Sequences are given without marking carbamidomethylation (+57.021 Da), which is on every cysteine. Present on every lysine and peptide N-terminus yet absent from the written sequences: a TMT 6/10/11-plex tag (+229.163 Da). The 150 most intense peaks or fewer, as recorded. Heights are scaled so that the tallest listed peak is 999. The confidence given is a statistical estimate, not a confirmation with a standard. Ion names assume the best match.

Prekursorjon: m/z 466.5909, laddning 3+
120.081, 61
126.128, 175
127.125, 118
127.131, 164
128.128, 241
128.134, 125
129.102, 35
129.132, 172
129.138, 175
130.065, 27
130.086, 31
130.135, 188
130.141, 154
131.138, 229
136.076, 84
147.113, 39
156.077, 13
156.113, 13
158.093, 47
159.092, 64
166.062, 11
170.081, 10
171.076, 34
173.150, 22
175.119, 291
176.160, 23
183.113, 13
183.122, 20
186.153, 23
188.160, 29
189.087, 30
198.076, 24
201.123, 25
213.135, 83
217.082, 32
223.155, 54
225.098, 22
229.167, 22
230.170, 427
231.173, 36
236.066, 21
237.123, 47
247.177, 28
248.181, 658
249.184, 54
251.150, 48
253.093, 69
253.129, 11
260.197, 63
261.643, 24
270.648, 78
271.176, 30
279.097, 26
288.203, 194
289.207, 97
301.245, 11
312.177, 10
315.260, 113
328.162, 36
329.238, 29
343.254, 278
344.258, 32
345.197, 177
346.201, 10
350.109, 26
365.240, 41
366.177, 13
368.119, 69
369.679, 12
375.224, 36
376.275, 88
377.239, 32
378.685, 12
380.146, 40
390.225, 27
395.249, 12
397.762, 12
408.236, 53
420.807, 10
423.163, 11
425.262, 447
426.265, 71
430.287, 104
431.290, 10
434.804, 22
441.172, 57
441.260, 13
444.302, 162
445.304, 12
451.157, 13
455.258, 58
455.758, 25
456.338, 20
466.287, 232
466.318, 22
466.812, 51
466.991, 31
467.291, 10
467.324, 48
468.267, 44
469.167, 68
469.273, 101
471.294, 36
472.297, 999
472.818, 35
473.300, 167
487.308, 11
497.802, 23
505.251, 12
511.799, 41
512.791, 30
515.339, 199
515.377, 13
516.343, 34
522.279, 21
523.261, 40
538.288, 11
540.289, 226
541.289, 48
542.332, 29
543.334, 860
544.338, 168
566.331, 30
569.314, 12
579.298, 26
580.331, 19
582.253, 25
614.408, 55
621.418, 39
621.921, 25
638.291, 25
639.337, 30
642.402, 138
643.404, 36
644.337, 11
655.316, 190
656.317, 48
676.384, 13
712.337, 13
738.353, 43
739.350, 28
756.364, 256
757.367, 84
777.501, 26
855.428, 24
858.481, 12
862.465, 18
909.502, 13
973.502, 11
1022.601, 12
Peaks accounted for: 472.30 (b2), 543.33 (b3), 425.26 (y3), 230.17 (intact tag), 175.12 (y1), 343.25 (b1), 756.36 (y6), 128.13 (reporter), 131.14 (reporter), 540.29 (y4), 515.34 (a3), 288.20 (y2), 655.32 (y5), 130.14 (reporter), 126.13 (reporter), 129.14 (reporter), 129.13 (reporter), 544.34 (b3 13C), 473.30 (b2 13C), 127.13 (reporter), 444.30 (a2), 130.14 (reporter), 642.40 (b4), 128.13 (reporter), 127.13 (reporter), 315.26 (a1), 757.37 (y6 13C), 213.14 (y3++), 270.65 (y4++), 426.27 (y3 13C), 253.09 (int DH), 368.12 (int DDH), 469.17 (int TDDH), 614.41 (a4), 223.16 (int HI-CO), 408.24 (y3-NH3), 656.32 (y5 13C), 251.15 (int HI), 541.29 (y4 13C), 158.09 (y1-NH3), 738.35 (y6-H2O), 523.26 (y4-NH3), 231.17 (intact tag 13C), 328.16 (y5++), 643.40 (b4 13C), 516.34 (a3 13C), 217.08 (int TD), 344.26 (b1 13C), 271.18 (y2-NH3), 189.09 (int TD-CO), 739.35 (y6-H2O 13C), 638.29 (y5-NH3), 201.12 (int VT), 855.43 (y7), 261.64 (y4-H2O++), 225.10 (int DH-CO), 522.28 (y4-H2O), 183.11 (int VT-H2O), 366.18 (int DHI), 369.68 (y6-H2O++), 378.69 (y6++), 445.30 (a2 13C), 858.48 (b6), 973.50 (b7)
Rank 1: LQ[+0.9840]AVTDDHIR
Estimated confidence: 99%
Calculated monoisotopic mass: 1396.7513 Da
Precursor error: -0.3 ppm
Backbone bonds with an ion: 9 of 9
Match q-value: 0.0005
Protein match: Flavin reductase (NADPH) (BLVRB, P30043)
Residues: 125-134
Organism: Homo sapiens
Measured neutral mass: 1396.751 Da

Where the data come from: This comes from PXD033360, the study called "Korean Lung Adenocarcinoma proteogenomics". The sample comes from Homo sapiens. The sample: material: lung tissue; clinical group: never-smoker lung adenocarcinoma without EGFR or ALK alteration; extract: tryptic peptides, high-pH reversed-phase fraction, global proteome; fraction: 24. The digest was prepared with trypsin. Mass spectrometer Q Exactive, fragmentation HCD.